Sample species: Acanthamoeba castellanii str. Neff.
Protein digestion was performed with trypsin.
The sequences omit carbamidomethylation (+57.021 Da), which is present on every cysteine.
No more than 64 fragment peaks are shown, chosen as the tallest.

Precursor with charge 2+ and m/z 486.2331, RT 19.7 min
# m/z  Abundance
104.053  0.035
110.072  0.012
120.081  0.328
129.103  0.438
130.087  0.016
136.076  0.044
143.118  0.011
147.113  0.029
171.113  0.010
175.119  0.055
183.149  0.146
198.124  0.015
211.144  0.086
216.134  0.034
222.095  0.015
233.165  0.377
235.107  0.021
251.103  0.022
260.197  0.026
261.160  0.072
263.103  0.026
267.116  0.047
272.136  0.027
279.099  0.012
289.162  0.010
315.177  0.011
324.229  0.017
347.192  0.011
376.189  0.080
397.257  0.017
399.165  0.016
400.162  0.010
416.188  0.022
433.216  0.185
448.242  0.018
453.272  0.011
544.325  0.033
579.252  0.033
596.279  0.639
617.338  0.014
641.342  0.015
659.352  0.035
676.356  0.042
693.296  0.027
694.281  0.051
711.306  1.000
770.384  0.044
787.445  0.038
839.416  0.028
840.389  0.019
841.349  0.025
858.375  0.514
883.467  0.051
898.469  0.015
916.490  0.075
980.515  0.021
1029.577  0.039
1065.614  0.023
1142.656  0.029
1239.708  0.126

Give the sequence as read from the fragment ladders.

Taking the precursor at m/z 486.2331 with its charge of 2+, we get a neutral mass of 970.452 Da.

y fragments, read from the C-terminus, starting with one water and one proton (19.018):
y1 175.119: +156.101 = R
y2 289.162: +114.043 = N
y4 433.216: +144.054 = a gap that fits G + S (order open)
y6 711.306: +278.090 = a gap that fits D + Y, or F + M, or M + M(+15.99) (order open)
y7 858.375: +147.069 = F
Going from the last y ion to the whole peptide (MH+): 113.08 = L/I

b series, read from the N-terminus, starting from a proton (1.007):
b2 261.160: +260.153 = a gap that fits F + L/I (order open)
b3 376.189: +115.029 = D

From b 376.189, y 433.216 and the neutral mass: 163.06 = Y

These steps get as far as LFDY[gap 144.054]NR, leaving the gaps open. Any L could be I.

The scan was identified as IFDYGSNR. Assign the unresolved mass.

GS weighs 144.053, for the gap of 144.054.
Calculated mass 970.451 Da; observed 970.452 Da.

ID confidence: confident, 99%
Matched peaks:
imm. F 120.08
imm. Y 136.08
y1+ 175.12
a2+ 233.17
int. FD-CO 235.11
int. DY-CO 251.10
b2+ 261.16
int. FD 263.10
y2-NH3+ 272.14
int. DY 279.10
y2+ 289.16
b3+ 376.19
y4-NH3+ 416.19
y4+ 433.22
y5-NH3+ 579.25
y6-H2O+ 693.30
y6-NH3+ 694.28
y6+ 711.31
y7-NH3+ 841.35
y7+ 858.38